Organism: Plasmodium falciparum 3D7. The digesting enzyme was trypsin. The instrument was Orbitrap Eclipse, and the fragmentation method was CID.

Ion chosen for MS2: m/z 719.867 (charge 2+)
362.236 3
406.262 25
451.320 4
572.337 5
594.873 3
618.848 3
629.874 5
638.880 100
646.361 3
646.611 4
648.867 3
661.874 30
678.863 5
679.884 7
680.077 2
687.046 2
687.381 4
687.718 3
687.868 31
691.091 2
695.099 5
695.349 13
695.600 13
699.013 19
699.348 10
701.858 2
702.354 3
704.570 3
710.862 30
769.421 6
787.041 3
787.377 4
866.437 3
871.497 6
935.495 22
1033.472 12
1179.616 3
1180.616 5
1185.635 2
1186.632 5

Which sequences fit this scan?
[+304.2071]-TPS[+79.9663]GNM[+15.9949]K[+304.2071] - 0.98

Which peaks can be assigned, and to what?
{"687.87": "parent-CH4SO 2+", "710.86": "parent-H2O 2+", "406.26": "b1", "935.50": "y6-H3PO4", "1033.47": "y6", "769.42": "y4", "572.34": "b3-H3PO4", "451.32": "y1"}

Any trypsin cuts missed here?
None present.

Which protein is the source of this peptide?
Uncharacterized protein (PF3D7_1343100, Q8IDQ8), residues 123 to 129.

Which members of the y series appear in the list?
y1, y4 and y6.